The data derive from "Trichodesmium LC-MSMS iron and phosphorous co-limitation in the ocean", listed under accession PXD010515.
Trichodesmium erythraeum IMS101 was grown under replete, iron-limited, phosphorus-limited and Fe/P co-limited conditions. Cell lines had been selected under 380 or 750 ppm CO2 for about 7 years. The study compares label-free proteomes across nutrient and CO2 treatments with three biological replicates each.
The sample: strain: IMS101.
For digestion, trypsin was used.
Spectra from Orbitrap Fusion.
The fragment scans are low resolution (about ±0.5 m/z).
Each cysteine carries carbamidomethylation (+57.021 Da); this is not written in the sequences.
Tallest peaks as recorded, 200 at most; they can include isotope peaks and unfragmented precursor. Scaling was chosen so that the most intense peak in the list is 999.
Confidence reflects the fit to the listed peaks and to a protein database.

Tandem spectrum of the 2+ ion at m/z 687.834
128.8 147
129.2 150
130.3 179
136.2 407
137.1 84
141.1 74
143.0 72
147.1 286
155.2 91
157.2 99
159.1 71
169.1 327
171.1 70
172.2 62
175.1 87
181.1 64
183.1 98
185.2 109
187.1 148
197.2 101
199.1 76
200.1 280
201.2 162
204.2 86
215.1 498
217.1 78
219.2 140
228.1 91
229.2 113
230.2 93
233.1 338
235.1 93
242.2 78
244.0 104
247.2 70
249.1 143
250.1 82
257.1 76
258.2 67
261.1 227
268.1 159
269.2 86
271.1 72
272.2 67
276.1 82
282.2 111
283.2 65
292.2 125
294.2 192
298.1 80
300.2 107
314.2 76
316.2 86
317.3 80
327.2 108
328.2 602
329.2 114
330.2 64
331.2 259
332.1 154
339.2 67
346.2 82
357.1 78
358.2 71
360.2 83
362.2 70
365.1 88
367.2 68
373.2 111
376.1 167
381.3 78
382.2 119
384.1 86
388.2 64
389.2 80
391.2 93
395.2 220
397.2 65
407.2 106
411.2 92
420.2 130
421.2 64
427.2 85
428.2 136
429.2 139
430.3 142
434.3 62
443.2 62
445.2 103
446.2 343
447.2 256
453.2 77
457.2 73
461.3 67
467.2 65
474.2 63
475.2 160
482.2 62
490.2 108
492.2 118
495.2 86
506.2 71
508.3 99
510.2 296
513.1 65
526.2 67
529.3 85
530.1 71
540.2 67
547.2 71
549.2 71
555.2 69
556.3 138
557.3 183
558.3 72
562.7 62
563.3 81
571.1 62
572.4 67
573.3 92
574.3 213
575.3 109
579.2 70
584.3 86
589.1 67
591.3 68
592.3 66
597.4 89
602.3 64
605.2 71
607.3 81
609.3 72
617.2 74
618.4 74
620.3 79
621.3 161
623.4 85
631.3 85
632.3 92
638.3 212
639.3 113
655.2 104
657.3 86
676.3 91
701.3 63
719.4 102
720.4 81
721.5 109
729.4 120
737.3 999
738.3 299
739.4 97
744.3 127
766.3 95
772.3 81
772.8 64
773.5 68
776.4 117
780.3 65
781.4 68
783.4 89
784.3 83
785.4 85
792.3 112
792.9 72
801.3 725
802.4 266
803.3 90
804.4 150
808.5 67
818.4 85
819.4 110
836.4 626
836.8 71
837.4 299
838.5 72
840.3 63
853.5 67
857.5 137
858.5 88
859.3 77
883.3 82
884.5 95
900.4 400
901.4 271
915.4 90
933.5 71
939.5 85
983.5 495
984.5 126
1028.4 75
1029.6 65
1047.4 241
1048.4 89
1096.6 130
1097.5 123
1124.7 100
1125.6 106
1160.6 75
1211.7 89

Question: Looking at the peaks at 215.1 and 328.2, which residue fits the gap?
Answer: The residue matching the gap of 113.1 is leucine or isoleucine (L/I), residue mass 113.1.

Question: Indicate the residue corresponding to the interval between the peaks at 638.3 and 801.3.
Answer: The gap amounts to 163.0; the matching residue is tyrosine (Y) at residue mass 163.1.

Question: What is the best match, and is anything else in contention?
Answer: {"VDLFVYQDTM(ox)K": "99%"}

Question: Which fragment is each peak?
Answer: 136.2 Y immonium, 147.1 y1, 187.1 a2, 215.1 b2, 276.1 y2-H2O, 294.2 y2, 300.2 a3, 328.2 b3, 395.2 y3, 457.2 b4-H2O, 475.2 b4, 492.2 y4-H2O, 510.2 y4, 556.3 b5-H2O, 574.3 b5, 620.3 y5-H2O, 621.3 y5-NH3, 638.3 y5, 639.3 y5 iso1, 719.4 b6-H2O, 737.3 b6, 738.3 b6 iso1, 783.4 y6-H2O, 801.3 y6, 802.4 y6 iso1, 900.4 y7, 901.4 y7 iso1, 1047.4 y8, 1048.4 y8 iso1, 1160.6 y9

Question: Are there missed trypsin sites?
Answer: None present.

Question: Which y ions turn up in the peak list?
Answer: y1, y2, y3, y4, y5, y6, y7, y8 and y9.

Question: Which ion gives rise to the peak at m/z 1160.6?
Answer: It is y9 at m/z 1160.6: the last 9 residues (LFVYQDTMK), charge 1+.

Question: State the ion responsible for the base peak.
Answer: m/z 737.3 is labelled b6, which refers to the first 6 residues (VDLFVY), charge 1+.